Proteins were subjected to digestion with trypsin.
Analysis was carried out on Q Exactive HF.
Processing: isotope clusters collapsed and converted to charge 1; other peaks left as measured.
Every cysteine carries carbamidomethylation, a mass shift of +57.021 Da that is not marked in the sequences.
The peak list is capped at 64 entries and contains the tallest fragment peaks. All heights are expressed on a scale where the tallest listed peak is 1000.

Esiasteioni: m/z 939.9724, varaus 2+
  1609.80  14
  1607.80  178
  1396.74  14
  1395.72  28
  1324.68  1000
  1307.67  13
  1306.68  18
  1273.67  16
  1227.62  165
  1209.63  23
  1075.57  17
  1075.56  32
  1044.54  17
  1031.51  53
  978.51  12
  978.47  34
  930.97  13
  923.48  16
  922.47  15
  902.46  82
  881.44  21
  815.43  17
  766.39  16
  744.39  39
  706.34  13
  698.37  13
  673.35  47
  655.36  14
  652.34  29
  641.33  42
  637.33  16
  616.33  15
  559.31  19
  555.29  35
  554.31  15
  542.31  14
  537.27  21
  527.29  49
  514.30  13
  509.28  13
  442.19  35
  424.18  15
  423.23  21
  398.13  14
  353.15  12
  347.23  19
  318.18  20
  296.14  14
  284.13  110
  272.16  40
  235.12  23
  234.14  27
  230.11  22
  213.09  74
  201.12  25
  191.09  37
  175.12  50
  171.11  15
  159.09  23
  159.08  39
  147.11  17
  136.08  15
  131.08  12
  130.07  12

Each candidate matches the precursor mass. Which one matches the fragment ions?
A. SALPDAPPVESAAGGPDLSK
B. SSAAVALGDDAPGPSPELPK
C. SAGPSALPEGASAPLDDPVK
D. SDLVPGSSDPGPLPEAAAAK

The answer is A. Series b and y, matched ions: 19 for A, 1 for B, 3 for C and 1 for D.

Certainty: 0.99
Annotation: a2 131.08, y1 147.11, b2 159.08, int(LS) 201.12, int(PD) 213.09, int(SAA) 230.11, y2 234.14, b3 272.16, int(PDA) 284.13, y3 347.23, int(PPVE) 423.23, a6 527.29, b6-H2O 537.27, b6 555.29, y5 559.31, y6 616.33, b7 652.34, y7 673.35, y15²⁺ 698.37, y8 744.39, y9 815.43, y10 902.46, parent-H2O²⁺ 930.97, y11 1031.51, y13-H2O 1209.63, y13 1227.62, y14-H2O 1306.68, y14-NH3 1307.67, y14 1324.68, y15 1395.72, y17 1607.80